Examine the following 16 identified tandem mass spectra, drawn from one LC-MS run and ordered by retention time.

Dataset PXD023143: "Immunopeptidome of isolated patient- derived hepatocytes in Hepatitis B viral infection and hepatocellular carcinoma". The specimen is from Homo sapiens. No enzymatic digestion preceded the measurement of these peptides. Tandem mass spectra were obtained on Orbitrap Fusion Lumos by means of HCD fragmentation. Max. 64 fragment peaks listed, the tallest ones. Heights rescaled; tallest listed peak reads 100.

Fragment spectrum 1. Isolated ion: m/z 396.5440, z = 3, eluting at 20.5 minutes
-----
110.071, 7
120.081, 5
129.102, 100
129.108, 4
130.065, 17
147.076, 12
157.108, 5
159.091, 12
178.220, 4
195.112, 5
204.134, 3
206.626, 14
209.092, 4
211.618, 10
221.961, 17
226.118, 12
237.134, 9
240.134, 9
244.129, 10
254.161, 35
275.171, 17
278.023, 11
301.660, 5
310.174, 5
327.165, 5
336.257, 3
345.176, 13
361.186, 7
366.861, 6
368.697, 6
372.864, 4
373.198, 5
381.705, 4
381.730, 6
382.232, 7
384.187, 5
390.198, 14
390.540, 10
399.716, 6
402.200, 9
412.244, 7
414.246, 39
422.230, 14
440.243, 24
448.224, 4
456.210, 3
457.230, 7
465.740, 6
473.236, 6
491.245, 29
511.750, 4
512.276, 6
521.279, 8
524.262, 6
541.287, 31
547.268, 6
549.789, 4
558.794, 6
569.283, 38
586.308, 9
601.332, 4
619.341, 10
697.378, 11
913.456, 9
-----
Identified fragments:
m/z 147.08: y2 +GA
m/z 275.17: y3 +K
m/z 390.20: y4 +D
m/z 491.25: y5 +T
m/z 619.34: y6 +K
m/z 310.17: y6 2+
m/z 254.16: b2 +RP
m/z 440.24: b3 +W
m/z 569.28: b4 +E
m/z 697.38: b5 +K
m/z 399.72: b6 2+ +T
m/z 913.46: b7 +D
m/z 457.23: b7 2+
m/z 521.28: b8 2+ +K
m/z 549.79: b9 2+ +G
m/z 473.24: y5-H2O
m/z 601.33: y6-H2O
m/z 301.66: y6-NH3 2+
m/z 237.13: b2-NH3
m/z 422.23: b3-H2O
m/z 211.62: b3-H2O 2+
m/z 448.22: b7-H2O 2+
m/z 512.28: b8-H2O 2+
m/z 412.24: a3
m/z 541.29: a4
m/z 390.54: precursor-H2O 3+
m/z 244.13: int DK
m/z 327.17: int KTD-H2O
m/z 345.18: int KTD
m/z 402.20: int TDKG
m/z 159.09: immonium W
Interpretation: RPWEKTDKGA 0.99
Mass error: +0.6 ppm
Bond coverage: 8 of 9
Species: Homo sapiens

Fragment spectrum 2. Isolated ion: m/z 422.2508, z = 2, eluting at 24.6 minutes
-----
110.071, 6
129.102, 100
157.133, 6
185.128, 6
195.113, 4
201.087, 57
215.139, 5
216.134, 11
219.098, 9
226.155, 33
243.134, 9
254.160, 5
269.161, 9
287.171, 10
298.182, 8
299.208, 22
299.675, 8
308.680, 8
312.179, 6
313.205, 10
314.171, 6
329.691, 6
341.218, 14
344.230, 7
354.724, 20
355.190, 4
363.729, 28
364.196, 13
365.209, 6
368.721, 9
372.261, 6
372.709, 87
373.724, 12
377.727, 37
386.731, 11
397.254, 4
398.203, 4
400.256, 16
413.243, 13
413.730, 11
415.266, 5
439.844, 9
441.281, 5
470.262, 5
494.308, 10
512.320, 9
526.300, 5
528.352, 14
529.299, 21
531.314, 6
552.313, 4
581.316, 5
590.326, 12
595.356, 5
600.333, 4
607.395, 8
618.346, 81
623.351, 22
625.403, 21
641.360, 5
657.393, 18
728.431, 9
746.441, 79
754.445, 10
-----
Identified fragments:
m/z 219.10: y2 +EA
m/z 531.31: y5 +KAL
m/z 618.35: y6 +S
m/z 746.44: y7 +K
m/z 373.72: y7 2+
m/z 226.16: b2 +PK
m/z 441.28: b4 +SK
m/z 512.32: b5 +A
m/z 625.40: b6 +L
m/z 313.21: b6 2+
m/z 754.45: b7 +E
m/z 377.73: b7 2+
m/z 201.09: y2-H2O
m/z 314.17: y3-H2O
m/z 600.33: y6-H2O
m/z 728.43: y7-H2O
m/z 365.21: y7-NH3 2+
m/z 494.31: b5-H2O
m/z 607.40: b6-H2O
m/z 368.72: b7-H2O 2+
m/z 413.24: precursor-H2O 2+
m/z 157.13: int AL-CO
m/z 185.13: int AL
m/z 215.14: int LE-CO
m/z 216.13: int KS
m/z 243.13: int LE
m/z 269.16: int SKA-H2O
m/z 287.17: int SKA
m/z 344.23: int KSK
m/z 400.26: int SKAL
m/z 415.27: int KSKA
Interpretation: PKSKALEA 0.99
Mass error: +1.0 ppm
Bond coverage: 7 of 7

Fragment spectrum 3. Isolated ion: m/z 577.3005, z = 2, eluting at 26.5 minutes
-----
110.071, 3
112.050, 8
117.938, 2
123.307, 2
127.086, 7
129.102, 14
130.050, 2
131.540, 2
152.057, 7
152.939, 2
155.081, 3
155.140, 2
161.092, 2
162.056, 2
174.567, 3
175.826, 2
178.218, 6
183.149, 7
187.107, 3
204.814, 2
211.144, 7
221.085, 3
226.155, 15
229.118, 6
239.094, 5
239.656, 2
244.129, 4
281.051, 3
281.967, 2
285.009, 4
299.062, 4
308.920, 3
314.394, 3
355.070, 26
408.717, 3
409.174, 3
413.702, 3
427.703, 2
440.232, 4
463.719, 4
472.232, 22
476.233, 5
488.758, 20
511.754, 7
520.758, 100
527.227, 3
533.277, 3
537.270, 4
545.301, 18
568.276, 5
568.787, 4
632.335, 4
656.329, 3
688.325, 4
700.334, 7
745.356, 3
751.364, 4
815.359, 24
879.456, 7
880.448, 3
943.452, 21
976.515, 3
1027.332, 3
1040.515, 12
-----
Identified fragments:
m/z 161.09: y2 +AA
m/z 409.17: y4 +TM(ox)
m/z 537.27: y5 +K
m/z 700.33: y6 +Y
m/z 815.36: y7 +D
m/z 943.45: y8 +K
m/z 472.23: y8 2+
m/z 1040.52: y9 +P
m/z 520.76: y9 2+
m/z 211.14: b2 +IP
m/z 244.13: y3-CH4SO
m/z 751.36: y7-CH4SO
m/z 879.46: y8-CH4SO
m/z 440.23: y8-CH4SO 2+
m/z 463.72: y8-NH3 2+
m/z 976.52: y9-CH4SO
m/z 488.76: y9-CH4SO 2+
m/z 511.75: y9-H2O 2+
m/z 183.15: a2
m/z 545.30: precursor-CH4SO 2+
m/z 568.79: precursor-NH3 2+
m/z 226.16: int PK
m/z 632.34: int PKDYK
Interpretation: IPKDYKTM(ox)AA 0.99
Mass error: +1.3 ppm
Bond coverage: 7 of 9
Species: Homo sapiens

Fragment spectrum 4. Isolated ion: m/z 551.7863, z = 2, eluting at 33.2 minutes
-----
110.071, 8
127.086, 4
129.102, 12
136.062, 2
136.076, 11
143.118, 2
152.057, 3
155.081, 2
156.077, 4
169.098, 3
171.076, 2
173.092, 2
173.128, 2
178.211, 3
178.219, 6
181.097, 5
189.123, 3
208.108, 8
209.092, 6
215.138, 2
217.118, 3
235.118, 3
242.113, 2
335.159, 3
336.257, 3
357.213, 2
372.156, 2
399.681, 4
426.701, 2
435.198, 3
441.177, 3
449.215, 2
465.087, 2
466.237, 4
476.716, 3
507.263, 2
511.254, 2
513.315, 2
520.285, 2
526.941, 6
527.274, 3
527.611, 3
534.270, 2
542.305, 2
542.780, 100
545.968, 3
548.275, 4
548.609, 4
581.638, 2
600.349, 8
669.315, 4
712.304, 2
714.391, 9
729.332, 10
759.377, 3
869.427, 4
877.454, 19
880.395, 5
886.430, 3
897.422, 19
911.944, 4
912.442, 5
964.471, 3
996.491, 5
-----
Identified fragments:
m/z 189.12: y2 +VA
m/z 357.21: y4 +PA
m/z 513.32: y5 +R
m/z 600.35: y6 +S
m/z 714.39: y7 +N
m/z 877.45: y8 +Y
m/z 507.26: b9 2+
m/z 208.11: b2-H2O
m/z 209.09: b2-NH3
m/z 372.16: b3-NH3
m/z 729.33: b6-NH3
m/z 897.42: b8-NH3
m/z 449.22: b8-NH3 2+
m/z 996.49: b9-NH3
m/z 542.78: precursor-H2O 2+
m/z 169.10: int PA
m/z 136.08: immonium Y
Interpretation: QPYNSRPAVA 0.99
Mass error: +1.2 ppm
Bond coverage: 7 of 9
Species: Homo sapiens

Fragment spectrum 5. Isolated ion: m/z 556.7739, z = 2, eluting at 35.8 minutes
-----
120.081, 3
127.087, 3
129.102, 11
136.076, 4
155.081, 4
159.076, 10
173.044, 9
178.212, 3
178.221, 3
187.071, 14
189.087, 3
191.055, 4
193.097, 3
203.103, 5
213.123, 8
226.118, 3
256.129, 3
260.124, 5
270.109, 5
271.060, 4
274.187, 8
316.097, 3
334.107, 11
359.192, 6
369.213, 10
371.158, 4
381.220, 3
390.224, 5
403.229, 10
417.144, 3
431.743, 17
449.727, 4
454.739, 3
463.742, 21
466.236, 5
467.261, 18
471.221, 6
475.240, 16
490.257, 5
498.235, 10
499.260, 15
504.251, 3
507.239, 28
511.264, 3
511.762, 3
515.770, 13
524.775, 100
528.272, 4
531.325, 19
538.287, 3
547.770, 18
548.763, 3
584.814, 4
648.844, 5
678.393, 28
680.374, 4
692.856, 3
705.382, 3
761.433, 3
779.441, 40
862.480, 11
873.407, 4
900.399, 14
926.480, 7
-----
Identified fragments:
m/z 274.19: y2 +RV
m/z 403.23: y3 +E
m/z 531.33: y4 +K
m/z 678.39: y5 +F
m/z 779.44: y6 +T
m/z 390.22: y6 2+
m/z 926.48: y7 +M(ox)
m/z 463.74: y7 2+
m/z 499.26: y8 2+ +A
m/z 187.07: b2 +DA
m/z 334.11: b3 +M(ox)
m/z 498.24: b8 2+
m/z 761.43: y6-H2O
m/z 381.22: y6-H2O 2+
m/z 862.48: y7-CH4SO
m/z 431.74: y7-CH4SO 2+
m/z 454.74: y7-H2O 2+
m/z 467.26: y8-CH4SO 2+
m/z 490.26: y8-H2O 2+
m/z 270.11: b3-CH4SO
m/z 316.10: b3-H2O
m/z 371.16: b4-CH4SO
m/z 417.14: b4-H2O
m/z 159.08: a2
m/z 524.78: precursor-CH4SO 2+
m/z 547.77: precursor-H2O 2+
m/z 120.08: immonium F
Interpretation: DAM(ox)TFKERV 0.99
Mass error: +0.0 ppm
Bond coverage: 8 of 8

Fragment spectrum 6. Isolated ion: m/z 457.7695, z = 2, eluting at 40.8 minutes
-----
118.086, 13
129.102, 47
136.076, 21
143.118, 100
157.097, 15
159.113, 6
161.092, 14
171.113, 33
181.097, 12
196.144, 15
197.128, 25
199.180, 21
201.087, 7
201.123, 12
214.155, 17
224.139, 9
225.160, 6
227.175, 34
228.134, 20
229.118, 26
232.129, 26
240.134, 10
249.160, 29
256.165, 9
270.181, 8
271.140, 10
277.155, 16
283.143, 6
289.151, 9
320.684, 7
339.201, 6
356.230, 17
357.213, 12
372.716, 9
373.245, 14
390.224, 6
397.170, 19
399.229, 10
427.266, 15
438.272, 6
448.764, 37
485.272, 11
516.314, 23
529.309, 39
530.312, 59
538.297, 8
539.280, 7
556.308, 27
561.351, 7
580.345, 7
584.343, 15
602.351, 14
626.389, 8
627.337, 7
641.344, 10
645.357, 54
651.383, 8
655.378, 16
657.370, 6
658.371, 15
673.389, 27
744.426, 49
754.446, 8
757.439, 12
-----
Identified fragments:
m/z 161.09: y2 +AA
m/z 289.15: y3 +Q
m/z 516.31: y5 +KV
m/z 645.36: y6 +E
m/z 744.43: y7 +V
m/z 372.72: y7 2+
m/z 171.11: b2 +GL
m/z 270.18: b3 +V
m/z 626.39: b6 +EKV
m/z 754.45: b7 +Q
m/z 271.14: y3-H2O
m/z 143.12: a2
m/z 448.76: precursor-H2O 2+
m/z 339.20: int VEK-H2O
m/z 356.23: int KVQ
m/z 357.21: int VEK
m/z 427.27: int KVQA
m/z 485.27: int EKVQ
Interpretation: GLVEKVQAA 0.99
Mass error: +1.3 ppm
Bond coverage: 5 of 8
Species: Homo sapiens

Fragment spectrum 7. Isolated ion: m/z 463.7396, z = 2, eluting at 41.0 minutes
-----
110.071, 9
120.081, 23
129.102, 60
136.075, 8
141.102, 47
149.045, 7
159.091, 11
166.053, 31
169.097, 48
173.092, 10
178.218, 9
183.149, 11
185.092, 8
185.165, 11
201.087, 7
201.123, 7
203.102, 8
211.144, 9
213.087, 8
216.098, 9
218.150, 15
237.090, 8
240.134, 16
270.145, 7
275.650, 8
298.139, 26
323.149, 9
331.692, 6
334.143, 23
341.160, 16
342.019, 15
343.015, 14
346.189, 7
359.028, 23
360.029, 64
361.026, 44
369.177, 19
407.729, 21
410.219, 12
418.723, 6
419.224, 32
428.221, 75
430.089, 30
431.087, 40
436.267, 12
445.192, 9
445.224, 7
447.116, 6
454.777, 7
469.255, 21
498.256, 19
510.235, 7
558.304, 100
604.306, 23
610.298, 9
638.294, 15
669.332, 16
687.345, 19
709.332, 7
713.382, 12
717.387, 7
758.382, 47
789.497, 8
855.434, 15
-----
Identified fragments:
m/z 218.15: y2 +KA
m/z 558.30: y5 +PGW
m/z 687.35: y6 +E
m/z 758.38: y7 +A
m/z 855.43: y8 +P
m/z 428.22: y8 2+
m/z 169.10: b2 +AP
m/z 240.13: b3 +A
m/z 369.18: b4 +E
m/z 709.33: b7 +PGW
m/z 201.12: y2-NH3
m/z 669.33: y6-H2O
m/z 141.10: a2
m/z 298.14: int PAE
m/z 341.16: int PGW
m/z 469.26: int PGWK
m/z 638.29: int PAEPGW
m/z 159.09: immonium W
Interpretation: APAEPGWKA 0.99
Mass error: -1.2 ppm
Bond coverage: 5 of 8
Species: Homo sapiens

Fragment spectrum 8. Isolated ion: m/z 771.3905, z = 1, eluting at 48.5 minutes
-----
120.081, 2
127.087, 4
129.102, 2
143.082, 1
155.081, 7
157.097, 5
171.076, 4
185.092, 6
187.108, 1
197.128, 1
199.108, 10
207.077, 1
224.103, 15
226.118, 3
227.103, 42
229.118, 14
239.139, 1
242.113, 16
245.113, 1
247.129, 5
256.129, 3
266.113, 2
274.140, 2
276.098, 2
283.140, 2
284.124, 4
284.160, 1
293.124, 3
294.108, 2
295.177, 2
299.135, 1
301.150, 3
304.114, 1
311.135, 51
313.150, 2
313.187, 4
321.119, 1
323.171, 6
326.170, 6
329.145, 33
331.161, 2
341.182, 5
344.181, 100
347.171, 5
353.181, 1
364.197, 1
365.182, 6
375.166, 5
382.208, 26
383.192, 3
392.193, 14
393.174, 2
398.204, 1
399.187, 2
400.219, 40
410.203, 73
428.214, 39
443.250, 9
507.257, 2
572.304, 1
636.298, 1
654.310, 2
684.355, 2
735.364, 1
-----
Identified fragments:
m/z 247.13: y2 +EV
m/z 344.18: y3 +P
m/z 443.25: y4 +V
m/z 684.36: y7 +PGS
m/z 185.09: b2 +SP
m/z 242.11: b3 +G
m/z 329.15: b4 +S
m/z 428.21: b5 +V
m/z 654.31: b7 +PE
m/z 229.12: y2-H2O
m/z 326.17: y3-H2O
m/z 311.14: b4-H2O
m/z 410.20: b5-H2O
m/z 507.26: b6-H2O
m/z 636.30: b7-H2O
m/z 157.10: a2
m/z 301.15: a4
m/z 400.22: a5
m/z 127.09: int PG-CO
m/z 155.08: int PG
m/z 187.11: int SV
m/z 197.13: int VP
m/z 199.11: int PE-CO
m/z 227.10: int PE
m/z 284.16: int SVP
m/z 341.18: int PGSV
Interpretation: SPGSVPEV 0.99
Mass error: +2.8 ppm
Bond coverage: 7 of 7

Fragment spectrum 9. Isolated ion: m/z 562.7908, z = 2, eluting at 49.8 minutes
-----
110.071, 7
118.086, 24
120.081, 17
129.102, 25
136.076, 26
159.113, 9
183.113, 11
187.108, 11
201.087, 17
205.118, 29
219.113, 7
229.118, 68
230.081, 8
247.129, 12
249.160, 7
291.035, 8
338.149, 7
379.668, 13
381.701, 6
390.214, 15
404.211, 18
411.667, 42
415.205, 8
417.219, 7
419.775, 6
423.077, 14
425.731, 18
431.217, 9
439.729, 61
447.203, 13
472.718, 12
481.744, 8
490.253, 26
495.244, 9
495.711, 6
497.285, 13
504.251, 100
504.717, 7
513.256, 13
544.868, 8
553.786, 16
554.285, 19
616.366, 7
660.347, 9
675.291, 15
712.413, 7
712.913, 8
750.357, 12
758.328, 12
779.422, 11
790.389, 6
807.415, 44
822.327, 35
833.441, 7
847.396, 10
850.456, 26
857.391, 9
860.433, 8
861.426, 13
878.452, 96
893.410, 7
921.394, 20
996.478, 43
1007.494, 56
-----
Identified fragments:
m/z 118.09: y1 +V
m/z 247.13: y2 +E
m/z 996.48: y8
m/z 497.29: b4
m/z 660.35: b5 +Y
m/z 807.42: b6 +F
m/z 404.21: b6 2+
m/z 878.45: b7 +A
m/z 439.73: b7 2+
m/z 1007.49: b8 +E
m/z 504.25: b8 2+
m/z 229.12: y2-H2O
m/z 790.39: b6-NH3
m/z 861.43: b7-NH3
m/z 431.22: b7-NH3 2+
m/z 495.24: b8-H2O 2+
m/z 779.42: a6
m/z 850.46: a7
m/z 553.79: precursor-H2O 2+
m/z 201.09: int AE
m/z 219.11: int FA
m/z 750.36: int PRDYFA
m/z 120.08: immonium F
m/z 136.08: immonium Y
m/z 554.29: precursor-H2O 2+ M+1
Interpretation: KPRDYFAEV 0.99
Mass error: +0.7 ppm
Bond coverage: 6 of 8
Species: Homo sapiens

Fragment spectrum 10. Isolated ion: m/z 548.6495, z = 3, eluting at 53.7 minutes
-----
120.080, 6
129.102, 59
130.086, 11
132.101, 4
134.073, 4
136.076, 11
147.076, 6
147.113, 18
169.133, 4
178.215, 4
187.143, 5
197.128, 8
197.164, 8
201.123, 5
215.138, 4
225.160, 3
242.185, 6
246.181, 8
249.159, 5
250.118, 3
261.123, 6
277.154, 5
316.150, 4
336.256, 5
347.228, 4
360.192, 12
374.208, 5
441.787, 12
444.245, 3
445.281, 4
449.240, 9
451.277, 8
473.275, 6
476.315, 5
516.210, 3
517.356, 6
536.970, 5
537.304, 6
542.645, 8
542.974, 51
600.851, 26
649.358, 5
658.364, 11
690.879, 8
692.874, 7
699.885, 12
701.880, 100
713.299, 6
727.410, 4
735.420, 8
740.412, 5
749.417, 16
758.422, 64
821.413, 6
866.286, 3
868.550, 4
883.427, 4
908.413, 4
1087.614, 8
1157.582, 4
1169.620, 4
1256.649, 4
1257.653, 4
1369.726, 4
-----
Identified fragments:
m/z 147.11: y1 +K
m/z 246.18: y2 +V
m/z 347.23: y3 +T
m/z 451.28: y8 2+
m/z 1087.61: y10 +GE
m/z 600.85: y11 2+ +I
m/z 658.36: y12 2+ +D
m/z 701.88: y13 2+ +S
m/z 758.42: y14 2+ +L
m/z 242.19: b2 +KL
m/z 444.25: b4 +SD
m/z 649.36: b12 2+
m/z 699.89: b13 2+ +T
m/z 749.42: b14 2+ +V
m/z 129.10: y1-H2O
m/z 130.09: y1-NH3
m/z 215.14: y4-NH3 2+
m/z 692.87: y13-H2O 2+
m/z 225.16: b2-NH3
m/z 690.88: b13-H2O 2+
m/z 740.41: b14-H2O 2+
m/z 542.65: precursor-H2O 3+
m/z 542.97: precursor-NH3 3+
m/z 201.12: int LS
m/z 316.15: int LSD
Interpretation: KLSDIGEGIREVTVK 0.99
Mass error: +0.8 ppm
Bond coverage: 9 of 14
Species: Homo sapiens

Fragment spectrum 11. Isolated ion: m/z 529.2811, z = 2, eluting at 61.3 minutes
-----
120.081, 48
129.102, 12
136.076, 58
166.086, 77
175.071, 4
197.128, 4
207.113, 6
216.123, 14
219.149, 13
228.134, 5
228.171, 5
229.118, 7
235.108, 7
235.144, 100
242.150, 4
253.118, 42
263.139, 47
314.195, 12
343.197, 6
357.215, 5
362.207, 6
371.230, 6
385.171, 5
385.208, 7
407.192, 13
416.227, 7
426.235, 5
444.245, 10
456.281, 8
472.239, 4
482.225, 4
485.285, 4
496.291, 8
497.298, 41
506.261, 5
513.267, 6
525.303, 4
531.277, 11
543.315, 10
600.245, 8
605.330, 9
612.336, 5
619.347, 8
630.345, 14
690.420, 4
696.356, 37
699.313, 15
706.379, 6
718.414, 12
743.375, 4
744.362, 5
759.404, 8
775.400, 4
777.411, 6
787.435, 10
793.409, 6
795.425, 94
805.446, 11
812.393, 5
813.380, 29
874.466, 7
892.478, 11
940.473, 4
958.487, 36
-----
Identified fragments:
m/z 166.09: y1 +F
m/z 253.12: y2 +S
m/z 696.36: y6
m/z 795.43: y7 +V
m/z 958.49: y8 +Y
m/z 263.14: b2 +VY
m/z 362.21: b3 +V
m/z 605.33: b5 +KD
m/z 718.41: b6 +L
m/z 805.45: b7 +S
m/z 892.48: b8 +S
m/z 235.11: y2-H2O
m/z 777.41: y7-H2O
m/z 940.47: y8-H2O
m/z 787.44: b7-H2O
m/z 874.47: b8-H2O
m/z 235.14: a2
m/z 690.42: a6
m/z 175.07: int SS
m/z 228.17: int VK
m/z 229.12: int DL
m/z 343.20: int VKD
m/z 357.22: int KDL
m/z 444.25: int KDLS
m/z 456.28: int VKDL
m/z 506.26: int YVKD
m/z 120.08: immonium F
m/z 136.08: immonium Y
Interpretation: VYVKDLSSF 0.99
Mass error: -1.4 ppm
Bond coverage: 7 of 8
Species: Homo sapiens

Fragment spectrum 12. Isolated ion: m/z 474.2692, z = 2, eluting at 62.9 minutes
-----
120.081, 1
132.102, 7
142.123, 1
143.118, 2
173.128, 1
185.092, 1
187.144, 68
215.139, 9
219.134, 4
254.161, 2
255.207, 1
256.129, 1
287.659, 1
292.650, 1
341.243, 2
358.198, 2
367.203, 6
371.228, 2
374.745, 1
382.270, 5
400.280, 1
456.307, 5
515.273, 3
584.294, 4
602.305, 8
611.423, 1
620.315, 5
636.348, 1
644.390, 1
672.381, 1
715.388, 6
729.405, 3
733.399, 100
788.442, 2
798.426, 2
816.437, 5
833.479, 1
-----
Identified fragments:
m/z 132.10: y1 +L
m/z 219.13: y2 +S
m/z 636.35: y6
m/z 733.40: y7 +P
m/z 367.20: y7 2+
m/z 215.14: b2 +TL
m/z 672.38: b6
m/z 729.41: b7 +G
m/z 816.44: b8 +S
m/z 715.39: y7-H2O
m/z 358.20: y7-H2O 2+
m/z 798.43: b8-H2O
m/z 187.14: a2
m/z 644.39: a6
m/z 788.44: a8
m/z 254.16: int PR
m/z 515.27: int PRGFG
m/z 602.31: int PRGFGS
m/z 120.08: immonium F
Interpretation: TLPRGFGSL 0.95
Mass error: +0.2 ppm
Bond coverage: 5 of 8
Species: Homo sapiens

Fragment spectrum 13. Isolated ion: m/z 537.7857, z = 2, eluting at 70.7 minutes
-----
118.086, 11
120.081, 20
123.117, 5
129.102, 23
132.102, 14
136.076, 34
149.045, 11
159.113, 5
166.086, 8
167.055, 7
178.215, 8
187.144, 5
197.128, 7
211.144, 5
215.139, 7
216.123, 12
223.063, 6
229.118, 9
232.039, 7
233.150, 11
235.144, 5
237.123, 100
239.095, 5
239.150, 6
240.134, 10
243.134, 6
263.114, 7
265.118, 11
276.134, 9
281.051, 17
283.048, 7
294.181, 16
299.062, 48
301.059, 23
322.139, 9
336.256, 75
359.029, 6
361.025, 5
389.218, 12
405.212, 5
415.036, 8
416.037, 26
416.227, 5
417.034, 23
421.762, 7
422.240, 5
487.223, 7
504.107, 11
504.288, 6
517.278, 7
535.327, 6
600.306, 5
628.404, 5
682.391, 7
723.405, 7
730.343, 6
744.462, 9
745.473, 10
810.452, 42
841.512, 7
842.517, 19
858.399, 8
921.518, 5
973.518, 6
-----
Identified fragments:
m/z 166.09: y1 +F
m/z 294.18: y2 +K
m/z 422.24: y3 +Q
m/z 535.33: y4 +L
m/z 682.39: y5 +F
m/z 810.45: y7 +GA
m/z 973.52: y8 +Y
m/z 265.12: b2 +TY
m/z 322.14: b3 +G
m/z 405.21: y3-NH3
m/z 237.12: a2
m/z 276.13: int GAF
m/z 389.22: int FLQ
m/z 120.08: immonium F
m/z 136.08: immonium Y
Interpretation: TYGAFLQKF 0.99
Mass error: +2.1 ppm
Bond coverage: 8 of 8
Species: Homo sapiens

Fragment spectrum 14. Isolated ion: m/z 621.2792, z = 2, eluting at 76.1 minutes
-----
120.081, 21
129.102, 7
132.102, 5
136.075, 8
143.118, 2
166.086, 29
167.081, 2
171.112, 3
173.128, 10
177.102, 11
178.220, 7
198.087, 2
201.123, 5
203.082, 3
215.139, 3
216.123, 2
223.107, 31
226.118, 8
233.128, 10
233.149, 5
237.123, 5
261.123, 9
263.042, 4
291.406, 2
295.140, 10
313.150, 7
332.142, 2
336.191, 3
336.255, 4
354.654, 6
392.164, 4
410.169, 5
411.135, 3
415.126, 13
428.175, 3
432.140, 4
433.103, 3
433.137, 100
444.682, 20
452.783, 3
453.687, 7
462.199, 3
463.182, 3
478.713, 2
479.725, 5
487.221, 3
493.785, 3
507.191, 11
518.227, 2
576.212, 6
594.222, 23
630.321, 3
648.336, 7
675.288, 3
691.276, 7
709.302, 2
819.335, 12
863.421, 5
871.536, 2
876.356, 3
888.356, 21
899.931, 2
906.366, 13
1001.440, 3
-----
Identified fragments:
m/z 166.09: y1 +F
m/z 223.11: y2 +G
m/z 336.19: y3 +I
m/z 648.34: y6 +PQS
m/z 261.12: b2 +PY
m/z 392.16: b3 +M
m/z 507.19: b4 +D
m/z 594.22: b5 +S
m/z 691.28: b6 +P
m/z 819.34: b7 +Q
m/z 906.37: b8 +S
m/z 630.32: y6-H2O
m/z 576.21: b5-H2O
m/z 888.36: b8-H2O
m/z 1001.44: b9-H2O
m/z 233.13: a2
m/z 143.12: int IG-CO
m/z 171.11: int IG
m/z 173.13: int SI-CO
m/z 201.12: int SI
m/z 226.12: int PQ
m/z 295.14: int SPQ-H2O
m/z 313.15: int SPQ
m/z 428.18: int DSPQ
m/z 120.08: immonium F
m/z 136.08: immonium Y
Interpretation: PYMDSPQSIGF 0.99
Mass error: +0.3 ppm
Bond coverage: 9 of 10
Species: Homo sapiens

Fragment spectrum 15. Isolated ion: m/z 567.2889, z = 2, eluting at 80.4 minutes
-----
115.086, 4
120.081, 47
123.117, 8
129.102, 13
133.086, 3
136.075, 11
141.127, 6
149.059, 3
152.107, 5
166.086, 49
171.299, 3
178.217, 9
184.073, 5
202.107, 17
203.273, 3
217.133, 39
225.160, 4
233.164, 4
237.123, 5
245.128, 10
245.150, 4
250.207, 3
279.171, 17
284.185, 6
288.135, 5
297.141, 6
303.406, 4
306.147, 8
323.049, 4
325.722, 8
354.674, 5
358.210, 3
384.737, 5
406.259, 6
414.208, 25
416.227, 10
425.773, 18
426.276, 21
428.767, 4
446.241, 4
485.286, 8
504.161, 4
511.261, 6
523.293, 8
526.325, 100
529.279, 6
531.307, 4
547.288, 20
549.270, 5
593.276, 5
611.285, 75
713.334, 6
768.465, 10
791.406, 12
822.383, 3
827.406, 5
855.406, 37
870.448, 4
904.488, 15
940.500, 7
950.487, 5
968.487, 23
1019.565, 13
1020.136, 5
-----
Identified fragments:
m/z 166.09: y1 +F
m/z 279.17: y2 +L
m/z 523.29: y4 +PF
m/z 611.29: b5
m/z 306.15: b5 2+
m/z 354.67: b6 2+ +P
m/z 855.41: b7 +F
m/z 968.49: b8 +L
m/z 446.24: b4-H2O
m/z 547.29: b5-CH4SO
m/z 593.28: b5-H2O
m/z 297.14: b5-H2O 2+
m/z 791.41: b7-CH4SO
m/z 904.49: b8-CH4SO
m/z 950.49: b8-H2O
m/z 827.41: a7
m/z 940.50: a8
m/z 358.21: int PFL
m/z 120.08: immonium F
Interpretation: KFSTM(ox)PFLF 0.95
Mass error: +0.5 ppm
Bond coverage: 4 of 8
Species: Homo sapiens

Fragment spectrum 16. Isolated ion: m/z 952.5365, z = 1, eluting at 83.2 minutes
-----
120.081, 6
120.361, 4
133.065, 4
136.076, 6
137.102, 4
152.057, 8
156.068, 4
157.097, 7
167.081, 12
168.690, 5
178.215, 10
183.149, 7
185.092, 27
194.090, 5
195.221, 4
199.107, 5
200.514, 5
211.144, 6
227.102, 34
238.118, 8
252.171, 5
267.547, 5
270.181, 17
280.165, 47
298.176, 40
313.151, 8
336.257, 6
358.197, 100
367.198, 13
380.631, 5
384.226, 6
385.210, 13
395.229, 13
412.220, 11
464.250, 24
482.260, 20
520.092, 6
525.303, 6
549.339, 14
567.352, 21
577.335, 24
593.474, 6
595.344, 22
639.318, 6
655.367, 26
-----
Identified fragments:
m/z 358.20: y3 +PEI
m/z 655.37: y6 +PSI
m/z 185.09: b2 +SP
m/z 298.18: b3 +I
m/z 395.23: b4 +P
m/z 482.26: b5 +S
m/z 595.34: b6 +I
m/z 464.25: b5-H2O
m/z 577.34: b6-H2O
m/z 157.10: a2
m/z 270.18: a3
m/z 567.35: a6
m/z 183.15: int PI-CO
m/z 199.11: int PE-CO
m/z 211.14: int PI
m/z 227.10: int PE
Interpretation: SPIPSIPEI 0.99
Mass error: +1.6 ppm
Bond coverage: 5 of 8
Species: Homo sapiens